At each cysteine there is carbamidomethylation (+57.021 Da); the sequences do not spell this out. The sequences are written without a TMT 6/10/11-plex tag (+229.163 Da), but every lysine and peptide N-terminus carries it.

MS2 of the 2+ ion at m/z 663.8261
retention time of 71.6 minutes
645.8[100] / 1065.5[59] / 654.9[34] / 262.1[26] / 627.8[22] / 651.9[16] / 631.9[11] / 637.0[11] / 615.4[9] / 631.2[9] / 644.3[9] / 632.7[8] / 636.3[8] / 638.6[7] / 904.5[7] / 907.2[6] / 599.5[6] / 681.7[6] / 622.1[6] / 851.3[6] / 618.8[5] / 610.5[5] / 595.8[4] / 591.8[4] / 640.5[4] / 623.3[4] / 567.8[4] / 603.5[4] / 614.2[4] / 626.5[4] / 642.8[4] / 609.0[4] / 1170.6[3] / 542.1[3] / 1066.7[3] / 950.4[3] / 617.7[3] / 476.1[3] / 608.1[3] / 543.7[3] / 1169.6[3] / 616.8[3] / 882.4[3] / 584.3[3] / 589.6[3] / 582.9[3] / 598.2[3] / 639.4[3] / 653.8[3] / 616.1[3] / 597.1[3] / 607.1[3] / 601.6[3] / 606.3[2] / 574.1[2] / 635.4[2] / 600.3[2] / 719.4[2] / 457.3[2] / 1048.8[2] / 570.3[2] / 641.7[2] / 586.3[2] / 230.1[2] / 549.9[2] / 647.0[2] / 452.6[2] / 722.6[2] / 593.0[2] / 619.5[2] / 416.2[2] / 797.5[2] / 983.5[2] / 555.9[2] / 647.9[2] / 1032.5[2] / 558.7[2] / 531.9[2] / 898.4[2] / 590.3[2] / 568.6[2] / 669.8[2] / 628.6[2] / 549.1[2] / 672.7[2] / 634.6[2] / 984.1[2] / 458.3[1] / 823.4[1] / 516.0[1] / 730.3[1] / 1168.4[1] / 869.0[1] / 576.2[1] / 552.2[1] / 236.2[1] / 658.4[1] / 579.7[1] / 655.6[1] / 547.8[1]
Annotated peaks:
* 262.1 = y2
* 476.1 = y4
* 654.9 = parent-H2O(2+)
* 719.4 = y6
* 851.3 = b5
* 882.4 = y7
* 950.4 = b6
* 1065.5 = b7
* 1066.7 = b7+i
Proposed peptide: NTYNEVDSR
Conf.: firm
Mods: only the fixed ones
Molecular formula: C52[13C]4H88N15[15N]O21
Calculated monoisotopic mass: 1325.6414 Da
Error: -2.9 ppm
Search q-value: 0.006
From protein: WDFY family member 4 (Wdfy4, D4A748)
Location: 1298-1306
Species: Rattus norvegicus
Neutral mass: 1325.638 Da
Order not shown by the fragments: N1-T2, N4-E5, S8-R9

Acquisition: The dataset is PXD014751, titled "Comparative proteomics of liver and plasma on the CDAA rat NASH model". Source species: Rattus norvegicus. The sample: strain: Han Wistar (RjHan:WI); time: 12 weeks on diet; diet: CDAA and CSAA animals mixed in one TMT plex. Protease used: trypsin. Data were collected with CID fragmentation on Orbitrap Fusion Lumos. Low-resolution MS/MS; allow 0.5 m/z on fragment masses.